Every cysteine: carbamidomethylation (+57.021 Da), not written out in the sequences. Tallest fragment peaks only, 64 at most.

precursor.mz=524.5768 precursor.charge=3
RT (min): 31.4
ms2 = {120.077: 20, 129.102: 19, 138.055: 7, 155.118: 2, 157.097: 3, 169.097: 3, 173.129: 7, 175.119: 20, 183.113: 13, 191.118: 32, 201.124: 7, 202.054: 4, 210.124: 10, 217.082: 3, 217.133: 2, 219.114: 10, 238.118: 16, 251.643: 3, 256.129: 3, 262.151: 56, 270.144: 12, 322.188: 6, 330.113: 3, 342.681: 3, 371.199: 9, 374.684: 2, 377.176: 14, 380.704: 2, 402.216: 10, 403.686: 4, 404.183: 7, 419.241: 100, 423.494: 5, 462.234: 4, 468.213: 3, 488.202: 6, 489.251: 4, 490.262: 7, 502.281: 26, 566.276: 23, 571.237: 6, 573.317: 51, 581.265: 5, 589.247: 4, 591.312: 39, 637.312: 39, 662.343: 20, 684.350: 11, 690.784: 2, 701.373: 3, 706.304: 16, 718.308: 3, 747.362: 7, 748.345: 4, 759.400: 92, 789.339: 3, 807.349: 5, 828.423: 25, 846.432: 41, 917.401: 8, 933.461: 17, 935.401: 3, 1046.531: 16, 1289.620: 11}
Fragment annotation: y3 419.24, y5-CH4SO 573.32, y5 637.31, a2 191.12, y4-CH4SO 502.28, y4 566.28, y1 175.12, b6 706.30, y11-CH4SO 1289.62, b2 219.11, y3-NH3 402.22, y3 2+ 210.12, b8-H2O 917.40, b7 2+ 404.18, y2 322.19, int KDED 488.20, b7 807.35, y6-NH3 748.35, b4 462.23, b8 2+ 468.21, y6-CH4SO 701.37, b8 935.40, b7-H2O 789.34, b12-NH3 2+ 690.78
Peptide call: AFKDEDTQAM(ox)PFR
Confidence in the match: near certain, 99%
Competing matches: none
Mods: oxidation on M10; Formula: C68H102N18O23S; Calculated monoisotopic mass: 1570.7086 Da; Mass error: -0.0 ppm; From protein: Ovalbumin (SERPINB14, P01012); Precursor neutral mass: 1570.709 Da

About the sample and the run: Species listed for the study: Homo sapiens and Mus musculus. Proteins were cut into peptides with trypsin. Source instrument: Q Exactive.